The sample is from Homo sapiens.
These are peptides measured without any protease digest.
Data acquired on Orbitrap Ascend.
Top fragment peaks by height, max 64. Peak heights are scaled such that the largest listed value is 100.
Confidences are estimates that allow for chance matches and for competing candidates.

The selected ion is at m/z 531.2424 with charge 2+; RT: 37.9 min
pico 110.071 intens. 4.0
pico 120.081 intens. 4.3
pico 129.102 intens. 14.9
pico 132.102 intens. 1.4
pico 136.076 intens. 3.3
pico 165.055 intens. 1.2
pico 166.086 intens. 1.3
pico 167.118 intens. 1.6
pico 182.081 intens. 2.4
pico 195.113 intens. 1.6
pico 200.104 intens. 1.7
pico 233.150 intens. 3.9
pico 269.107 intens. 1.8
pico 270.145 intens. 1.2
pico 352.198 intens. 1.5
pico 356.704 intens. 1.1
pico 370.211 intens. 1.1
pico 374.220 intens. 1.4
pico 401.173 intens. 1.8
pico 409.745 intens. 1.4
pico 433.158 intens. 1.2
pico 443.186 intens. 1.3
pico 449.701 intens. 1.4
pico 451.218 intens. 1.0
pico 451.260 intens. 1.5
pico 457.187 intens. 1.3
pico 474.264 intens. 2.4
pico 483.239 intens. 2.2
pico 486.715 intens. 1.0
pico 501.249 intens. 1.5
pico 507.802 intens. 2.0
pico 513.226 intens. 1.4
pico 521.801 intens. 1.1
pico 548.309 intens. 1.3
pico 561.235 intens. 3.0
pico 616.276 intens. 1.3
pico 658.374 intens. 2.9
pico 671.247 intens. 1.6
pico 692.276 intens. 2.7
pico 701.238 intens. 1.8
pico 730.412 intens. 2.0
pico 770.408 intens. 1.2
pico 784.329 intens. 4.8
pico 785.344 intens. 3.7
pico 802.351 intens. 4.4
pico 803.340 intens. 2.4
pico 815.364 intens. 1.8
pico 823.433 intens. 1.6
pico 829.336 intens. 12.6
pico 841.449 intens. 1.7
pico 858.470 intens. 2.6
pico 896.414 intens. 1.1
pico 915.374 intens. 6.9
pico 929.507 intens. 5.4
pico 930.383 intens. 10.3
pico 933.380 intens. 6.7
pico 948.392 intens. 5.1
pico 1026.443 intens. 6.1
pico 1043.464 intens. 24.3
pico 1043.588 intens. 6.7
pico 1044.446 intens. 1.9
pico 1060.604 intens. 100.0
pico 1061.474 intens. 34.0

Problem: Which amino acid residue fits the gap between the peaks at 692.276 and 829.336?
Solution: The distance between the peaks is 137.060, which fits the residue mass of histidine (H), 137.059.

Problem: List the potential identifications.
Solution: KMGEDMHTI
Estimated confidence: almost certain

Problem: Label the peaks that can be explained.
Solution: [(132.102, "y1"), (233.150, "y2"), (370.211, "y3"), (501.249, "y4"), (616.276, "y5"), (933.380, "y8"), (561.235, "b5"), (692.276, "b6"), (829.336, "b7"), (930.383, "b8"), (352.198, "y3-18"), (483.239, "y4-18"), (784.329, "y7-18"), (915.374, "y8-18"), (457.187, "b8-17^2"), (1061.474, "p"), (110.071, "imm H")]